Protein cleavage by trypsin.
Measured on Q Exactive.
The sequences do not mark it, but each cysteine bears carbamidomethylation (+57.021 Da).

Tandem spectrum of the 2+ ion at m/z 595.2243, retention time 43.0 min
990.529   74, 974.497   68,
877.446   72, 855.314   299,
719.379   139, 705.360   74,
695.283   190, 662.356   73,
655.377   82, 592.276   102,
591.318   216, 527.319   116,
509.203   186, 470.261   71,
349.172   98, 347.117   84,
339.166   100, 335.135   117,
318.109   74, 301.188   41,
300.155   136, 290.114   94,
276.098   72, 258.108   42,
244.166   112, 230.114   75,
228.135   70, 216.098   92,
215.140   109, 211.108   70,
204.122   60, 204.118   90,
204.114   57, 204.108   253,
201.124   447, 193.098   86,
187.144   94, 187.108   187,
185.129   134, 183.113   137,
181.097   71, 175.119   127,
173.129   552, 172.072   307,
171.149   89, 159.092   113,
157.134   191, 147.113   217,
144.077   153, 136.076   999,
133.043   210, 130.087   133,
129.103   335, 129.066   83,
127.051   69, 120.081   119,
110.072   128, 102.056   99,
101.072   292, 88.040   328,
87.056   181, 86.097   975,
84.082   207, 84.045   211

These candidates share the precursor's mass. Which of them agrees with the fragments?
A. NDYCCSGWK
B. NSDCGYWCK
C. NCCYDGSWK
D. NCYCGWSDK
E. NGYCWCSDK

E
Looking at matched b and y ions, we get 1 for A, 1 for B, 2 for C, 3 for D and 7 for E.

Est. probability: 99%
Fragment matches: y1+ 147.11, y3+ 349.17, y4+ 509.20, y5+ 695.28, y6+ 855.31, b2+ 172.07, b3+ 335.14, y1-H2O+ 129.10, y1-NH3+ 130.09, b3-NH3+ 318.11, a1+ 87.06, a2+ 144.08, immonium K-NH3 84.08, immonium D 88.04, immonium C(cam) 133.04, immonium Y 136.08, immonium W 159.09
Probable second peptide in the scan: TVLTNAPIM[Oxidation]SK [z=2] - b2+ 201.12, y5+ 591.32, y6+ 662.36, y8+ 877.45, y9+ 990.53